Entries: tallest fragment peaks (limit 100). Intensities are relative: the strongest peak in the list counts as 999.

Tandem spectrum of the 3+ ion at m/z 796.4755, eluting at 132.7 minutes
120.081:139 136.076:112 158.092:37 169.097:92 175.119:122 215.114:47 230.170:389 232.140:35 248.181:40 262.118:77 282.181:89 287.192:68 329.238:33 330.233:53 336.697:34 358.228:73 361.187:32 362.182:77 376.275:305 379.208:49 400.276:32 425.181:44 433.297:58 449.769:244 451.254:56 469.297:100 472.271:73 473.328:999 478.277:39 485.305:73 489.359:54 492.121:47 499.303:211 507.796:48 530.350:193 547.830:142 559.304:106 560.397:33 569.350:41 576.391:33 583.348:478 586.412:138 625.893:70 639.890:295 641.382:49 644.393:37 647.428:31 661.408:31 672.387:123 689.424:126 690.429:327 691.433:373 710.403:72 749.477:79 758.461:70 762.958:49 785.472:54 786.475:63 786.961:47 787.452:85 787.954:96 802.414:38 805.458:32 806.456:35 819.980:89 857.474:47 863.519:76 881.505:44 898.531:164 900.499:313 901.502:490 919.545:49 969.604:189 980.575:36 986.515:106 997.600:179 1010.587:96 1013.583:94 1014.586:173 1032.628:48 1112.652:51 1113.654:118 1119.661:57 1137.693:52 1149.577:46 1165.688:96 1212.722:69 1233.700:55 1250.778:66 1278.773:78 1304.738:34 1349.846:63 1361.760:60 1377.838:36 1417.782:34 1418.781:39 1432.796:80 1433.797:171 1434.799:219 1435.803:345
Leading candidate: (+229.16)-RGEVINVPALVFNYLPK(+229.16)
ID confidence: 0.99
Elemental formula: C107[13C]8H185N25[15N]2O27 | Calculated monoisotopic mass: 2386.4142 Da | Precursor mass error: -4.0 ppm | Intensity explained: 47% | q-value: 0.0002 | Observed mass: 2386.405 Da
Fragment ions:
473.328  y(2)+
583.348  b(9)++
230.170  tag ion
376.275  y(1)+
639.890  b(10)++
449.769  b(6)++
499.303  b(7)++
969.604  a(7)+
997.600  b(7)+
898.531  b(6)+
547.830  b(8)++
120.081  immonium F
586.412  y(3)+
689.424  b(11)++
136.076  immonium Y
1165.688  b(9)+
1010.587  y(6)+
169.097  int. PA
282.181  int. PAL
819.980  b(13)++
749.477  y(4)+
1278.773  b(10)+
262.118  int. FN
863.519  y(5)+
1250.778  a(10)+
1349.846  a(11)+
1137.693  a(9)+
762.958  b(12)++
425.181  int. FNY
881.505  b(6)-NH3+
1377.838  b(11)+
980.575  b(7)-NH3+
361.187  int. VFN

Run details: Organism: Drosophila melanogaster. Conditions of this sample: run type: fraction series; strain: w1118; material: thorax (skeletal muscle), male; mixed conditions: age 1 week and 8 weeks; fraction: 15. Enzyme used for proteolysis: trypsin. Instrument: Orbitrap Fusion, HCD.